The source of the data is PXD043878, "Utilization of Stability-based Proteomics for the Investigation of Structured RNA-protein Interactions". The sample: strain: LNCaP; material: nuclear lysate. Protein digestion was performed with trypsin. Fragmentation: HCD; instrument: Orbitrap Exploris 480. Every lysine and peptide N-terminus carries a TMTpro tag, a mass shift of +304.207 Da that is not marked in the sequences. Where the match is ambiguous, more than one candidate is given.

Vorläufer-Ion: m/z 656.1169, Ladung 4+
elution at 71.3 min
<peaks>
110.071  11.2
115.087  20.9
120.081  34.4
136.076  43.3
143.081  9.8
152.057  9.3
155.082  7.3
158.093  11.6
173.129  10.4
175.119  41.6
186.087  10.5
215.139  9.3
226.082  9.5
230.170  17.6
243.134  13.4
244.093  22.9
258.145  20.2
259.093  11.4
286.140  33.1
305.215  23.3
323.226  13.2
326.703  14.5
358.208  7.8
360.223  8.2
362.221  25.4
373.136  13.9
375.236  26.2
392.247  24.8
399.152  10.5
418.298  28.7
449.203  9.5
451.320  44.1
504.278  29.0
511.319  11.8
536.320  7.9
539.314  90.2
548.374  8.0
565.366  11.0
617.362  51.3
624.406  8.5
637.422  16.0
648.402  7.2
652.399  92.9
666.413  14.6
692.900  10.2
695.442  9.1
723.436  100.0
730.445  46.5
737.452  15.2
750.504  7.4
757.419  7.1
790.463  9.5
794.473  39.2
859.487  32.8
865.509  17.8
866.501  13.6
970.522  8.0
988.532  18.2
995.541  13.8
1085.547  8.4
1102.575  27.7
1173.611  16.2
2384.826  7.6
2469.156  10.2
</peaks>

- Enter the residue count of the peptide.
  It contains 17 residues.

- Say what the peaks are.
  120.081 Imm-F; 136.076 Imm-Y; 305.215 intact tag; 418.298 b(1); 449.203 internal FTAE; 451.320 y(1); 536.320 y(6)^2; 565.366 b(2); 648.402 b(3)-H2O; 666.413 b(3); 692.900 y(9)^2; 695.442 y(3); 737.452 b(4); 757.419 y(10)^2; 866.501 b(5); 995.541 b(6); 1102.575 y(16)^2

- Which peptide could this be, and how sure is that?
  * IFTAEELEAEIGRYPFK (0.99)

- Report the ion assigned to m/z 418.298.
  m/z 418.298: b(1), the first residue (I), charge 1+.

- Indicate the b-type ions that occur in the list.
  b1, b2, b3, b4, b5 and b6.

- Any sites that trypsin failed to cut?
  Total missed: 1 (after R13).